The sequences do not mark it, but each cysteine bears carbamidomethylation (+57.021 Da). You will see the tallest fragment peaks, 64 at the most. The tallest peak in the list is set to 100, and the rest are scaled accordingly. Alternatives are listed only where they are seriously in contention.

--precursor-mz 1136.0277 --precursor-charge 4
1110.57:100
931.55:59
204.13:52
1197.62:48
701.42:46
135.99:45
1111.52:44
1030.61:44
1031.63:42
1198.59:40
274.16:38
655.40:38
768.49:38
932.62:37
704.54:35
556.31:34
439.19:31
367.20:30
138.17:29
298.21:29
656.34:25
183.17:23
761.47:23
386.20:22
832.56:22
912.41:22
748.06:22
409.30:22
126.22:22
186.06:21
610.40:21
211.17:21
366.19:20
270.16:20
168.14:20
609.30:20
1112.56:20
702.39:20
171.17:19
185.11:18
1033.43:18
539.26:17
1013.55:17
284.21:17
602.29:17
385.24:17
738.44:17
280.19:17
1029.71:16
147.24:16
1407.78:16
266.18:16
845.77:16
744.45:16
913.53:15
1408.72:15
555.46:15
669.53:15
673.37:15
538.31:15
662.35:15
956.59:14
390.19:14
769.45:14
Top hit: AVVTGQVLYVPDPEYVSSVESS[Phospho]PSLS[Phospho]PVSPLSPTSSEAEFDK
Confidence: 0.30
Also possible: AVVTGQVLYVPDPEYVSSVESS[Phospho]PS[Phospho]LSPVSPLSPTSSEAEFDK (0.05); AVVTGQVLYVPDPEYVSSVESSPS[Phospho]LS[Phospho]PVSPLSPTSSEAEFDK (0.05); AVVTGQVLYVPDPEYVSSVESSPSLS[Phospho]PVS[Phospho]PLSPTSSEAEFDK (0.05)
The peaks do not settle the modification site.
Fragment ions for the leading candidate: {"135.99": "imm(Y)", "147.24": "y1", "171.17": "b2", "270.16": "b3", "409.30": "y3", "538.31": "y4", "539.26": "b6-NH3", "556.31": "b6", "609.30": "y5", "655.40": "b7", "704.54": "y13^2", "738.44": "y6", "748.06": "y14^2", "768.49": "b8", "769.45": "b8 13C", "912.41": "y8", "931.55": "b9", "932.62": "b9 13C", "1013.55": "y9 or b10-NH3", "1029.71": "y19^2", "1030.61": "b10", "1110.57": "y10", "1197.62": "y11", "1198.59": "y11 13C", "1407.78": "y13", "1408.72": "y13 13C"}

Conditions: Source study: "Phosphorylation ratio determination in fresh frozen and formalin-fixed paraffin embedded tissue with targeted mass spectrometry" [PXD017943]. Species sampled: Homo sapiens. Recorded for this sample: material: formalin-fixed paraffin-embedded brain tissue; clinical group: normal brain. MS instrument: Orbitrap Fusion Lumos. Low-resolution MS/MS; allow 0.5 m/z on fragment masses.